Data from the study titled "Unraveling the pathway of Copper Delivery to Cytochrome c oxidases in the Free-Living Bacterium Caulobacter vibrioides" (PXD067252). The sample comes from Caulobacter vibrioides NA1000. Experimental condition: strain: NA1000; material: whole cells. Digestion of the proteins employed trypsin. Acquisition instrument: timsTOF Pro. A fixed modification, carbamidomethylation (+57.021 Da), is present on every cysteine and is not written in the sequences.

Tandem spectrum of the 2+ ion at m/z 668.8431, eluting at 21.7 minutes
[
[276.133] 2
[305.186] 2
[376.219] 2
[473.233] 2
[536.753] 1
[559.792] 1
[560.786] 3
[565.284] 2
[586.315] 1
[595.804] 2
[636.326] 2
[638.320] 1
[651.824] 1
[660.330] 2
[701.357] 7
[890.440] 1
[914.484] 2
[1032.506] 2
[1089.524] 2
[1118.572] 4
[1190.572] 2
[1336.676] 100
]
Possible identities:
1) FAGFGRPNNAGTK 99%
Chemical formula: C59H89N19O17
Mass error: +2.4 ppm
Protein: NADH-quinone oxidoreductase subunit F (nuoF, A0A0H3C9B9)
Neutral mass: 1335.672 Da
Fragment matches:
276.133,b(3)
305.186,y(3)
376.219,y(4)
473.233,y(5)-NH3
536.753,b(11)-NH3++
559.792,y(11)++
636.326,b(6)
660.330,prec-NH3++
701.357,y(7)
914.484,y(9)
1032.506,b(10)
1089.524,b(11)
1118.572,y(11)
1190.572,b(12)
1336.676,prec